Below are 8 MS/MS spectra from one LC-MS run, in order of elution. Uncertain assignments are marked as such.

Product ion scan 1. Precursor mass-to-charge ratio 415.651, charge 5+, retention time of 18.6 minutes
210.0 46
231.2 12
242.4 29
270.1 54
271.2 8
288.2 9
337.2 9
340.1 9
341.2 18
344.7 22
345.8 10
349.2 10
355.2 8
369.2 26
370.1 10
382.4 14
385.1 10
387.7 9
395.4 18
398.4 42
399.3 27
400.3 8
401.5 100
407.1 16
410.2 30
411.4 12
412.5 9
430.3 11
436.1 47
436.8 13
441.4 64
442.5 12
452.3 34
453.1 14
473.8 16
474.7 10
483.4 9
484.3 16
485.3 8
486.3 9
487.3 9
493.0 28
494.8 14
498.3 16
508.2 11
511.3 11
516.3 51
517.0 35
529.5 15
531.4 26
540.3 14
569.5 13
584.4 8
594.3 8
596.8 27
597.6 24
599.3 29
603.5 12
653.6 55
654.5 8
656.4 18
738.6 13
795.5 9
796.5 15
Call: RLVN(deam)DGLIIRKPVTVHSR (confidence 0.80) or R(cit)LVNDGLIIRKPVTVHSR (confidence 0.05)
The fragments leave the site open.
Source protein: Large ribosomal subunit protein eL19 (rpl-19, O02639)
Location: 43-60
Species: Caenorhabditis elegans
Identified fragments, taking the likeliest candidate: 270.1 -> b2; 341.2 -> a3; 369.2 -> b3; 398.4 -> y10^3 or y7^2; 436.1 -> y11^3; 484.3 -> b4; 498.3 -> y4; 540.3 -> y9^2; 596.8 -> y10^2; 599.3 -> y5 or b5; 653.6 -> y11^2; 656.4 -> b6; 738.6 -> y13^2 or b13^2

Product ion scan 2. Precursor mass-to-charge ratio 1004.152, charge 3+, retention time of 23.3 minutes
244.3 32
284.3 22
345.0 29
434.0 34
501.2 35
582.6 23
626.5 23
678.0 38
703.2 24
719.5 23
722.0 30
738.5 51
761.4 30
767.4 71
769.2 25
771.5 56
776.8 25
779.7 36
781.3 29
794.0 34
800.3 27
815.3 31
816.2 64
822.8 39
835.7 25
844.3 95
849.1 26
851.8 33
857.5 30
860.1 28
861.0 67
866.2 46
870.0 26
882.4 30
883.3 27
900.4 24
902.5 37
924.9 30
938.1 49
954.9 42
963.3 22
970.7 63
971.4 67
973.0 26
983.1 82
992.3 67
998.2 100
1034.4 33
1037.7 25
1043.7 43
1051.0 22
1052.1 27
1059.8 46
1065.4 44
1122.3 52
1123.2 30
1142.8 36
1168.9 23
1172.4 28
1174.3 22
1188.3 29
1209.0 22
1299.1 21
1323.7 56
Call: unassigned

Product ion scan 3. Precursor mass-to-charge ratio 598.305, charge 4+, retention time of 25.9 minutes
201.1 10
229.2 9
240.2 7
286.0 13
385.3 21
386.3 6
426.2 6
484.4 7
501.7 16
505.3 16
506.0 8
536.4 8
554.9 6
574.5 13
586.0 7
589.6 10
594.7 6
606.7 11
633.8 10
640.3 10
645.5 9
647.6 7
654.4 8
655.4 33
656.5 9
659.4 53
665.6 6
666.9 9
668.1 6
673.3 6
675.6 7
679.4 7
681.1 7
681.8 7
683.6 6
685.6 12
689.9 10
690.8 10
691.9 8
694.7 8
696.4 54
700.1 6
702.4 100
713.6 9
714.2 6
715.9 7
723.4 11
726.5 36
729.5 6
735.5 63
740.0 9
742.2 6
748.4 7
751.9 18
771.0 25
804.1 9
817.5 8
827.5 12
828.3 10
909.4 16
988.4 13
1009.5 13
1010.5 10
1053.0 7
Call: DAVEGTYIDKKC(cam)PWAGNVPIR selected as M+1 (confidence 0.99)
Theoretical neutral mass: 2388.1896 Da
Source protein: Small ribosomal subunit protein uS17 (rps-11, Q20206)
Location: 46-66
Species: Caenorhabditis elegans
Residues whose order the peaks leave open: D1-A2, G5-T6, K10-C12, P13-W14, G16-N17, P19-R21
Identified fragments: 286.0 -> b3; 385.3 -> y3; 386.3 -> y3 13C; 484.4 -> y4; 505.3 -> y9^2; 640.3 -> y16^3 or y11-H2O^2; 655.4 -> y6; 656.5 -> y6 13C; 659.4 -> y17^3; 681.8 -> b12-H2O^2; 702.4 -> y18^3; 713.6 -> y12^2; 726.5 -> y7; 735.5 -> y19^3; 771.0 -> y13^2; 827.5 -> y14^2; 909.4 -> y15^2; 988.4 -> y17^2; 1009.5 -> y9; 1010.5 -> y9 13C

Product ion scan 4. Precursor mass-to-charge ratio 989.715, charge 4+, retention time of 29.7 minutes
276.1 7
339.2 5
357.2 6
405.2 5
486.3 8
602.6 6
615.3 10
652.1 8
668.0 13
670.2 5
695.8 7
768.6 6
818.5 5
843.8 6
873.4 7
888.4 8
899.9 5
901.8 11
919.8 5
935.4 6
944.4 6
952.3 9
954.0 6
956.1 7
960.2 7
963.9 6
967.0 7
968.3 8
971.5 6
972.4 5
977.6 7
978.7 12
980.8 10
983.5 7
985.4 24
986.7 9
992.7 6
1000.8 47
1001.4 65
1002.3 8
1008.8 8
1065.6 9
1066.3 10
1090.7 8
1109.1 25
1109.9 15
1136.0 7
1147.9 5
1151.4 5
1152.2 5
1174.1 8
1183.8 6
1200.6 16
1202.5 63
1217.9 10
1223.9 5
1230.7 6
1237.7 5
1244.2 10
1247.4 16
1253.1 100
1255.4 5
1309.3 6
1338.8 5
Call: VVSAFGFKVDNSSLTGESEPQSRSPDC(cam)TNENPLETR selected as M+1 (confidence 0.60) or VVSAFGFKVDNSSLTGESEPQSRSPDC(cam)TNEN(deam)PLETR (confidence 0.10) or VVSAFGFKVDNSSLTGESEPQ(deam)SRSPDC(cam)TNENPLETR (confidence 0.10) or VVSAFGFKVDNSSLTGESEPQSRSPDC(cam)TN(deam)ENPLETR (confidence 0.10)
Deamidation and a 13C precursor both add about 1 Da.
Source protein: Sodium/potassium-transporting ATPase subunit alpha (eat-6, Q27461)
Location: 183-218
Species: Caenorhabditis elegans
Identified fragments, taking the likeliest candidate: 276.1 -> y2; 339.2 -> b4-H2O; 357.2 -> b4; 405.2 -> y3; 486.3 -> b5-H2O; 615.3 -> y5; 818.5 -> b8-H2O; 888.4 -> y15^2; 935.4 -> b9; 952.3 -> y16^2; 985.4 -> precursor-H2O^4; 1000.8 -> y17^2; 1065.6 -> y18^2; 1090.7 -> b21^2; 1109.1 -> y19^2; 1200.6 -> y32^3; 1202.5 -> y21^2; 1309.3 -> y23^2; 1338.8 -> b13

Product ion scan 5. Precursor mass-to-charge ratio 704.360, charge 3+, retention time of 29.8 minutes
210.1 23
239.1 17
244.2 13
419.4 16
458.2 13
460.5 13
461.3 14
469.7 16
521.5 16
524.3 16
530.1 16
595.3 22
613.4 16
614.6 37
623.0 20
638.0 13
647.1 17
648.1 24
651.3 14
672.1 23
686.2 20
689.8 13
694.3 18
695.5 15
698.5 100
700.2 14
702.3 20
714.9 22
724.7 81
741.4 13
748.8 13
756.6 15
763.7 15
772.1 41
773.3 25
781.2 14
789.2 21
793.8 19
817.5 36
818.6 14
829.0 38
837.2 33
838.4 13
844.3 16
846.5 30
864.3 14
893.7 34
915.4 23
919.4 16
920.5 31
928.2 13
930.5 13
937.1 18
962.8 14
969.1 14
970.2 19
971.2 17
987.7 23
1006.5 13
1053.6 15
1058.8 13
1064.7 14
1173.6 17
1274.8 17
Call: HTDAVAELTDQLDQLN(deam)KAK (confidence 0.80) or HTDAVAELTDQLDQ(deam)LNKAK (confidence 0.15)
The fragments leave the site open.
Source protein: Myosin-4 (unc-54, P02566)
Location: 1205-1223
Species: Caenorhabditis elegans
Identified fragments, taking the likeliest candidate: 239.1 -> b2; 419.4 -> b8^2; 461.3 -> y4; 469.7 -> b9^2; 524.3 -> b5; 530.1 -> y9^2 or y14^3; 595.3 -> b6; 638.0 -> y11^2; 648.1 -> b12^2; 694.3 -> y12^2; 698.5 -> precursor-H2O^3; 702.3 -> y6; 817.5 -> y7; 818.6 -> y7 13C; 837.2 -> b8; 838.4 -> b8 13C; 844.3 -> y15^2; 920.5 -> b9-H2O; 930.5 -> y8; 937.1 -> y17^2; 987.7 -> y18^2; 1053.6 -> b10; 1173.6 -> y10

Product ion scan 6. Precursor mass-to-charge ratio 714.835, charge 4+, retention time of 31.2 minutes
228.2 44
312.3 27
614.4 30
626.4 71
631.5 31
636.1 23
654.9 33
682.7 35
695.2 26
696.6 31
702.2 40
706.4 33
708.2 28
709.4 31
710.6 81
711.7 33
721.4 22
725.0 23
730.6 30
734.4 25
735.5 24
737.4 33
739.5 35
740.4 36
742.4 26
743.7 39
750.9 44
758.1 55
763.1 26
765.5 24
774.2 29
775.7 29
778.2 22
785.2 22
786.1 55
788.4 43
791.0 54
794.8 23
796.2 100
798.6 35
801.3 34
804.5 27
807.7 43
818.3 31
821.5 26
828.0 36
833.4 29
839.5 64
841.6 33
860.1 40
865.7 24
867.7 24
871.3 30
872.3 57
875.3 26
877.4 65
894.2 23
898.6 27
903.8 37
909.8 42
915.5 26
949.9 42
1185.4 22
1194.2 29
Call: LNN(deam)ENSDLNRSLEEMDNQLNSLHR (confidence 0.40) or LNNEN(deam)SDLNRSLEEMDNQLNSLHR (confidence 0.35) or LN(deam)NENSDLNRSLEEMDNQLNSLHR (confidence 0.15) or LNNENSDLN(deam)RSLEEMDNQLNSLHR (confidence 0.05)
The fragments leave the site open.
Source protein: Myosin-3 (myo-3, P12844)
Location: 1293-1316
Species: Caenorhabditis elegans
Identified fragments, taking the likeliest candidate: 228.2 -> b2; 312.3 -> y2; 614.4 -> y10^2; 626.4 -> y5; 710.6 -> precursor-H2O^4; 734.4 -> y12-H2O^2; 739.5 -> y6; 743.7 -> y12^2; 750.9 -> b13^2; 758.1 -> y19^3; 788.4 -> b7; 867.7 -> y7; 877.4 -> y22^3; 915.5 -> y23^3

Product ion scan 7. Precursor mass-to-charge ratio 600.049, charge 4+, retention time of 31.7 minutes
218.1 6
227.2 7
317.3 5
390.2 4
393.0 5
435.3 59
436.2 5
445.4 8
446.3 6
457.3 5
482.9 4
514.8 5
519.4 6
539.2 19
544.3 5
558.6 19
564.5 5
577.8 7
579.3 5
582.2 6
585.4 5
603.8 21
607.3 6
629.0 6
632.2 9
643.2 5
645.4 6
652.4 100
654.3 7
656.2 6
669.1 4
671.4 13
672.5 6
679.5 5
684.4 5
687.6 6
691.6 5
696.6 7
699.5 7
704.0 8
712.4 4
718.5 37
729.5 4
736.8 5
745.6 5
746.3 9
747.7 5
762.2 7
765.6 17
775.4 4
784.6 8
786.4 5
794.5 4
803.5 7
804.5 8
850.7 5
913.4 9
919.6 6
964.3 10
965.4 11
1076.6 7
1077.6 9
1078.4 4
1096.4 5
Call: NMDRQFN(deam)GMPEYELLIKAAR (confidence 0.80)
Identified fragments: 218.1 -> a2; 317.3 -> y3; 435.3 -> y11^3; 445.4 -> y4; 539.2 -> y9^2 or b9-H2O^2; 558.6 -> y5; 603.8 -> y10^2; 645.4 -> b5; 652.4 -> y11^2 or b11-H2O^2; 671.4 -> y6; 672.5 -> y6 13C; 718.5 -> y18^3 or b18^3; 746.3 -> y13^2; 784.6 -> y7; 803.5 -> y14^2; 913.4 -> y8; 964.3 -> b8; 1077.6 -> b9-H2O

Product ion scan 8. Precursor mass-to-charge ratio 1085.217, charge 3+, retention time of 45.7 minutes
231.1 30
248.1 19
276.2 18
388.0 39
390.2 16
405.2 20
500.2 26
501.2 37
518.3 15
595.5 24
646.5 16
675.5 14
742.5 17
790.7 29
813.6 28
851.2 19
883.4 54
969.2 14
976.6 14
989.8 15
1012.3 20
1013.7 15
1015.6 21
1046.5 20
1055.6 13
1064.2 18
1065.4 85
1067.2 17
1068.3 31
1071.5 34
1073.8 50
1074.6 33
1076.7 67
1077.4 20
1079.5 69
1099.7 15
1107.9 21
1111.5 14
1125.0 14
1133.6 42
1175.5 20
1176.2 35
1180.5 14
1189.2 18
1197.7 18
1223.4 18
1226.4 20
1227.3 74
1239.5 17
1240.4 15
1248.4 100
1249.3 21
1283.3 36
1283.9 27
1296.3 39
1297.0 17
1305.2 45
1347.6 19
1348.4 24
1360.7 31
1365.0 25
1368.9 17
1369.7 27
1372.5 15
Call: QFELQLTELQSK(carb)ADEQSRQLQDFTSLK (confidence 0.60) or QFELQLTELQSKADEQSRQLQDFTSLK(carb) (confidence 0.25)
The fragments leave the site open.
Source protein: Myosin-4 (unc-54, P02566)
Location: 1260-1286
Species: Caenorhabditis elegans
Identified fragments, taking the likeliest candidate: 248.1 -> a2; 276.2 -> b2; 405.2 -> b3; 500.2 -> b4-H2O; 501.2 -> b4-NH3; 518.3 -> b4; 595.5 -> y5; 646.5 -> b5 or y16^3; 675.5 -> y17^3; 742.5 -> b6-NH3; 790.7 -> y13^2; 883.4 -> y15^2; 969.2 -> y16^2; 1076.7 -> y18^2; 1079.5 -> y9; 1197.7 -> y20^2; 1248.4 -> y21^2; 1305.2 -> y22^2; 1368.9 -> y23^2

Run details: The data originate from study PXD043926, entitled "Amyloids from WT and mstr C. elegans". The specimen is from Caenorhabditis elegans. Conditions of this sample: strain: N2; genotype: wild type; material: whole worms; time: young adult; extract: amyloid enrichment (water-recovered, NaCl-precipitated insoluble fraction). Proteins were subjected to digestion with trypsin. Instrument = Orbitrap Fusion Lumos; fragmentation = HCD. MS2 resolution: low (0.5 m/z tolerance).